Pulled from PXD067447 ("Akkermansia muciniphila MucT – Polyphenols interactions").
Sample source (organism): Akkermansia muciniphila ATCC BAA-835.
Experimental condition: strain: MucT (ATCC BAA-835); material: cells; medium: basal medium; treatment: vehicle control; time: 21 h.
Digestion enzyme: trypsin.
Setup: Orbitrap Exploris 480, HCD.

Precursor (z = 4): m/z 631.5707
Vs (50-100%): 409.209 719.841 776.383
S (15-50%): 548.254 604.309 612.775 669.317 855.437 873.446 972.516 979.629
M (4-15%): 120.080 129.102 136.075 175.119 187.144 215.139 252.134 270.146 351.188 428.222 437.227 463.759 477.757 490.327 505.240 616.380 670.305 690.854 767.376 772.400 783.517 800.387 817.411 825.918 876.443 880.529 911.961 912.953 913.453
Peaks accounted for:
mz,ion
175.119,y1
817.411,y6
409.209,y6 2+
548.254,y8 2+
612.775,y9 2+
669.317,y10 2+
719.841,y11 2+
776.383,y12 2+
825.918,y13 2+
876.443,y14 2+
911.961,y15 2+
505.240,b4
604.309,b5
351.188,b6 2+
772.400,b7
873.446,b8
437.227,b8 2+
972.516,b9
800.387,y6-NH3
767.376,y12-H2O 2+
855.437,b8-H2O
428.222,b8-H2O 2+
477.757,b9-H2O 2+
187.144,int. LT-CO
215.139,int. LT
252.134,int. PAT-H2O
270.146,int. PAT
120.080,imm. F
136.075,imm. Y
Best match: NKFDVPATVLTIEYDPNRTC[+71.0371]R
Confidence: 0.70
Other contenders: anything else [0.30]
Precursor neutral mass: 2522.254 Da